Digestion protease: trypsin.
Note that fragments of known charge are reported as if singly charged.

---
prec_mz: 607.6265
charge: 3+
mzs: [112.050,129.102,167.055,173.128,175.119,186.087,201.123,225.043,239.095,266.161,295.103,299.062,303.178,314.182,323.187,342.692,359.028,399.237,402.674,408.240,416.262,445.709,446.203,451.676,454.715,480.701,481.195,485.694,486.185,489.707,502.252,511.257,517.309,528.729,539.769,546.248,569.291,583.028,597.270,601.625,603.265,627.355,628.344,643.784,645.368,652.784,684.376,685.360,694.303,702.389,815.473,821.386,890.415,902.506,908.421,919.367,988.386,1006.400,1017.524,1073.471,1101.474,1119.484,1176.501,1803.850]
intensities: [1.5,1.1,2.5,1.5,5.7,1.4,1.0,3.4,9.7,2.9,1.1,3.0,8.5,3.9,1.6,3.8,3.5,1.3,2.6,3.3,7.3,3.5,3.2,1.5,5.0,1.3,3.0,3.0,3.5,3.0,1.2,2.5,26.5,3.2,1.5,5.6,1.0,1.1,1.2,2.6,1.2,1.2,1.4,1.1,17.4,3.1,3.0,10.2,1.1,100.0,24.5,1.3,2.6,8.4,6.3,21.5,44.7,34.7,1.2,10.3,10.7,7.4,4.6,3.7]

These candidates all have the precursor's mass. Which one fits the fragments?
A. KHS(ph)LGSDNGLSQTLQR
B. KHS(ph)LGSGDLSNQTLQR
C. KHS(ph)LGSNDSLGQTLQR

Answer: C
Matching b and y ions: 13 for A, 11 for B and 20 for C.

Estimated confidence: 90%
Other possibilities: KHSLGS(ph)NDSLGQTLQR (confidence 5%)
Explained peaks for the first candidate: {"702.389": "y6", "988.386": "b9-H2O", "1006.400": "b9", "517.309": "y4", "815.473": "y7", "919.367": "b8", "645.368": "y5", "1101.474": "b10-H2O", "685.360": "y6-NH3", "303.178": "y2", "902.506": "y8", "1119.484": "b10", "416.262": "y3", "908.421": "b9-H3PO4", "175.119": "y1", "546.248": "b4", "454.715": "b9-H3PO4++", "1176.501": "b11", "314.182": "y5-H2O++", "342.692": "y6-H2O++", "408.240": "y7++", "652.784": "b12++", "684.376": "y6-H2O", "266.161": "b2", "402.674": "b7++", "601.625": "p-H2O+++", "511.257": "b10-H3PO4++", "323.187": "y5++", "451.676": "b8-NH3++", "539.769": "b11-H3PO4++", "173.128": "int(SL-CO)", "628.344": "y5-NH3", "186.087": "int(GQ)", "399.237": "y3-NH3", "821.386": "b8-H3PO4", "603.265": "b5", "1017.524": "y9", "627.355": "y5-H2O", "694.303": "b13-H2O++", "643.784": "b12-H2O++", "201.123": "int(SL)"}